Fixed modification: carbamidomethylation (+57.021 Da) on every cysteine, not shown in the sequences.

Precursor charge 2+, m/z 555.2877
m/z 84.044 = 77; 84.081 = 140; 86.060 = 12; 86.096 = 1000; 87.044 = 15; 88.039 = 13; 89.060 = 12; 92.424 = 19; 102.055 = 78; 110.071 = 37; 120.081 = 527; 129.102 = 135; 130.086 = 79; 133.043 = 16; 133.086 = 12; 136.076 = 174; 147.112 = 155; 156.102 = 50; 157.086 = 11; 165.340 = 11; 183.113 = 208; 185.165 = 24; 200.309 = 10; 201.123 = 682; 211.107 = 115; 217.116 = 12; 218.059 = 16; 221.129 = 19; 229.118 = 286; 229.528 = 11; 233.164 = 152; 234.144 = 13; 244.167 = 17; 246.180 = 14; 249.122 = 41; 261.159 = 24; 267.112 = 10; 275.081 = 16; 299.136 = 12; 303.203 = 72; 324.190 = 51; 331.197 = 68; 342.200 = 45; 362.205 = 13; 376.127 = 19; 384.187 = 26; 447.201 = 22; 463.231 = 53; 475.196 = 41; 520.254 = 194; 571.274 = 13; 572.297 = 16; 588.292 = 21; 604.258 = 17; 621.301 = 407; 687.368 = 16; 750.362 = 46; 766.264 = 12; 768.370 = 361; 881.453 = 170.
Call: EVLFTGCGVK
Assignment confidence: 99%
Calculated mass: 1108.5587 Da | Mass error: +2.0 ppm | Intensity explained: 84% | Backbone bonds with an ion: 8 of 9 | Protein: Putative methylthiotransferase HP_0285 (HP_0285, P56130) | Species: Helicobacter pylori | Precursor neutral mass: 1108.561 Da
Identified fragments: immonium E-H2O 84.044 | immonium K-NH3 84.081 | immonium L/I 86.096 | a1 102.055 | immonium F 120.081 | y1-H2O 129.102 | y1-NH3 130.086 | immonium C(cam) 133.043 | y1 147.112 | a2 201.123 | b2-H2O 211.107 | internal-GC 218.059 | internal-FT-CO 221.129 | b2 229.118 | internal-LF-CO 233.164 | y2 246.180 | internal-FT 249.122 | internal-LF 261.159 | internal-GCG 275.081 | y3 303.203 | b3-H2O 324.190 | b3 342.200 | internal-LFT 362.205 | internal-TGCG 376.127 | y4 463.231 | y5 520.254 | y6 621.301 | y7-H2O 750.362 | y7 768.370 | y8 881.453

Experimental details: Sample conditions: organism: Helicobacter pylori. The proteins had been digested by trypsin.